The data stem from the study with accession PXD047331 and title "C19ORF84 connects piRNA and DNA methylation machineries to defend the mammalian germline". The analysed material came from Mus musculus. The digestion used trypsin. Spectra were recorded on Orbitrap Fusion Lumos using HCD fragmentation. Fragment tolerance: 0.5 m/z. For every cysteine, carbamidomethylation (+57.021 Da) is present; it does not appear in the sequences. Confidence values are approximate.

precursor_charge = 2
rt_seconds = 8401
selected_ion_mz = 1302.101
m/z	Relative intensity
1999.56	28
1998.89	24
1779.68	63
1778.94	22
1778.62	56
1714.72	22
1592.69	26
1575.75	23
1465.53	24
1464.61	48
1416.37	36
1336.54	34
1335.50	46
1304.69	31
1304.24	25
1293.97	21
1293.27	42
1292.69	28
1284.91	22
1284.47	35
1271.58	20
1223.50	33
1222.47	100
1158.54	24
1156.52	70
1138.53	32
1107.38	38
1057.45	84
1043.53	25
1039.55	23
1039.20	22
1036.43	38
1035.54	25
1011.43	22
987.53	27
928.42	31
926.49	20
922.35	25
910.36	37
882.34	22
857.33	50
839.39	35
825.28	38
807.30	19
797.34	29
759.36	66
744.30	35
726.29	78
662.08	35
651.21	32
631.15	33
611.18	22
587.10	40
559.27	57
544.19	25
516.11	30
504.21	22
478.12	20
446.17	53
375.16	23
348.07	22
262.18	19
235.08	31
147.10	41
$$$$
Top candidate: SFLADAGYGEQELDANSALM[+15.9949]ELDK
Estimated probability: 99%
Elemental formula: C111H171N27O43S; Calculated mass: 2602.1745 Da; Bond coverage: 19 of 23; Measured neutral mass: 2602.187 Da
Labelled peaks:
y1 147.10
b2 235.08
y2 262.18
b3 348.07
y3 375.16
y4 504.21
b5-H2O 516.11
b6-H2O 587.10
y5 651.21
b7 662.08
a8 797.34
b8-H2O 807.30
b8 825.28
b9 882.34
y8 922.35
b10 1011.43
y19++ 1035.54
y9 1036.43
y10 1107.38
y11 1222.47
y11 isotope 1223.50
p-H2O++ 1293.27
p-NH3++ 1293.97
y12 1335.50
y12 isotope 1336.54
y13 1464.61
y13 isotope 1465.53
y14-NH3 1575.75
y14 1592.69
y16 1778.62
y18 1998.89